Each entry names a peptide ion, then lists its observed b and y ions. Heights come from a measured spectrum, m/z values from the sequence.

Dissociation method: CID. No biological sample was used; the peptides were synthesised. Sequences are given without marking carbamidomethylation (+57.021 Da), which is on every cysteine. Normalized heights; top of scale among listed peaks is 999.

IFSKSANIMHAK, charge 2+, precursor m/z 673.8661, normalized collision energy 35
(218.150,40) y2
(261.160,70) b2
(348.192,70) b3
(355.209,110) y3
(357.192,20) y6++
(374.703,10) b7++
(476.287,60) b4
(486.249,300) y4
(500.274,170) y9++
(543.790,849) y10++
(563.319,80) b5
(565.295,220) b10++
(599.333,100) y5
(600.813,260) b11++
(617.324,430) y11++
(634.356,120) b6
(713.376,160) y6
(748.399,40) b7
(784.413,280) y7
(861.483,100) b8
(871.445,999) y8
(992.523,140) b9
(999.540,100) y9
(1086.572,350) y10
(1129.582,140) b10
(1200.619,40) b11

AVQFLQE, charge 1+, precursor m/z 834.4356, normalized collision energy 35
(276.119,30) y2
(299.171,80) b3
(389.203,70) y3
(446.240,190) b4
(536.271,110) y4
(559.324,999) b5
(664.330,160) y5
(687.382,709) b6
(763.398,30) y6

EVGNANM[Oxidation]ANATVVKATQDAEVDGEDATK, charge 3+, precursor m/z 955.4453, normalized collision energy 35
(319.198,20) y3
(400.183,20) b4
(417.696,20) y8++
(434.225,20) y4
(471.220,30) b5
(482.217,10) y9++
(517.735,20) y10++
(563.267,10) y5
(575.249,10) y11++
(585.263,20) b6
(620.289,250) y6
(639.278,40) y12++
(689.802,50) y13++
(725.321,20) y14++
(732.298,30) b7
(735.316,350) y7
(743.870,120) b15++
(789.368,539) y15++
(794.393,40) b16++
(803.335,40) b8
(834.384,300) y8
(838.902,410) y16++
(858.423,100) b17++
(888.437,250) y17++
(915.936,80) b18++
(917.378,70) b9
(938.960,400) y18++
(963.427,120) y9
(974.479,110) y19++
(988.415,20) b10
(1015.976,40) b20++
(1031.500,400) y20++
(1034.464,250) y10
(1065.510,50) b21++
(1067.019,709) y21++
(1089.463,70) b11
(1123.024,100) b22++
(1140.537,190) y22++
(1149.491,260) y11
(1151.534,40) b23++
(1188.531,150) b12
(1197.558,999) y23++
(1216.056,40) b24++
(1233.077,509) y24++
(1273.569,40) b25++
(1277.549,140) y12
(1287.600,60) b13
(1290.098,80) y25++
(1309.088,70) b26++
(1318.609,270) y26++
(1359.612,30) b27++
(1368.143,20) y27++
(1378.597,100) y13
(1415.695,10) b14
(1449.634,100) y14
(1486.732,10) b15
(1577.729,10) y15

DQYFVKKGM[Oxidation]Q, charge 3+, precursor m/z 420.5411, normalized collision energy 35
(147.076,40) y1
(244.093,150) b2
(304.165,40) y5++
(351.133,10) y3
(353.699,140) y6++
(391.198,30) b6++
(407.156,50) b3
(427.234,210) y7++
(479.228,90) y4
(483.756,20) b8++
(508.765,999) y8++
(554.225,70) b4
(557.273,90) b9++
(572.795,170) y9++
(607.323,30) y5
(706.392,10) y6

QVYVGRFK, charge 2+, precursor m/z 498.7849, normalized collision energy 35
(228.134,20) b2
(425.732,20) b7++
(490.266,999) b4
(507.304,30) y4
(606.372,20) y5
(769.436,80) y6

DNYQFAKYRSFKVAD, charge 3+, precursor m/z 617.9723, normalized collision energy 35
(205.082,61) y2
(230.077,138) b2
(304.150,15) y3
(393.140,77) b3
(411.727,46) y7++
(432.245,31) y4
(434.203,15) b7++
(493.259,184) y8++
(515.735,46) b8++
(521.199,46) b4
(557.306,169) y9++
(592.825,169) y10++
(593.786,123) b9++
(666.346,384) y6
(668.267,46) b5
(710.836,92) b11++
(730.388,676) y12++
(739.305,31) b6
(774.883,461) b12++
(811.920,999) y13++
(822.447,31) y7
(824.418,477) b13++
(859.936,46) b14++
(985.510,31) y8

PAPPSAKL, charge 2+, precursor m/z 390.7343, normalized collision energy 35
(132.102,10) y1
(169.097,280) b2
(260.197,10) y2
(266.150,10) b3
(306.689,999) y6++
(325.187,40) b7++
(342.208,10) y7++
(363.203,20) b4
(515.319,60) y5
(521.272,70) b6
(612.372,879) y6
(649.367,20) b7
(683.409,30) y7

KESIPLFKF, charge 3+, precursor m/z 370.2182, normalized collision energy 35
(166.086,40) y1
(173.092,20) b3++
(221.128,20) y3++
(258.145,50) b2
(278.160,370) b5++
(294.181,10) y2
(326.197,999) y5++
(334.703,100) b6++
(345.177,20) b3
(441.250,460) y3
(458.261,669) b4
(554.334,170) y4
(555.314,170) b5
(651.386,100) y5
(668.398,20) b6

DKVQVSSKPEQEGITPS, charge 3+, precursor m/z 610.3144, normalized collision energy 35
(203.103,80) y2
(304.150,50) y3
(543.277,20) y10++
(570.325,20) b5
(763.396,280) b14++
(813.920,999) b15++

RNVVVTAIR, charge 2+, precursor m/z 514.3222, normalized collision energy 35
(175.119,500) y1
(271.151,257) b2
(284.682,13) b5++
(288.203,40) y2
(335.206,40) b6++
(359.240,54) y3
(370.220,40) b3
(370.724,67) b7++
(460.288,108) y4
(469.288,122) b4
(559.356,149) y5
(568.357,230) b5
(658.425,324) y6
(669.404,175) b6
(740.441,797) b7
(757.493,324) y7
(853.525,999) b8
(871.536,864) y8

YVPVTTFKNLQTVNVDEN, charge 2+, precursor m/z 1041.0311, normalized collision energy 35
(360.192,30) b3
(377.130,50) y3
(459.260,40) b4
(476.199,40) y4
(560.308,10) b5
(590.242,390) y5
(646.356,20) b11++
(661.356,20) b6
(689.310,80) y6
(696.880,30) b12++
(710.857,20) y12++
(746.414,60) b13++
(790.358,230) y7
(803.435,110) b14++
(808.424,80) b7
(811.905,20) y14++
(852.970,629) b15++
(861.439,40) y15++
(909.965,480) y16++
(910.483,360) b16++
(918.416,180) y8
(936.519,50) b8
(959.499,20) y17++
(975.004,480) b17++
(1031.500,240) y9
(1050.562,20) b9
(1145.543,60) y10
(1163.646,230) b10
(1273.638,100) y11
(1291.704,380) b11
(1392.752,150) b12
(1420.707,60) y12
(1491.821,999) b13
(1521.754,50) y13
(1605.864,120) b14
(1622.802,80) y14
(1704.932,120) b15
(1818.923,10) y16
(1819.959,20) b16

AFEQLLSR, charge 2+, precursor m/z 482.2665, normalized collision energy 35
(175.119,100) y1
(219.113,450) b2
(244.663,20) y4++
(262.151,899) y2
(348.155,160) b3
(373.214,210) y6++
(375.235,639) y3
(446.748,190) y7++
(476.214,40) b4
(488.319,260) y4
(589.298,370) b5
(616.378,490) y5
(702.382,500) b6
(745.420,999) y6
(789.414,100) b7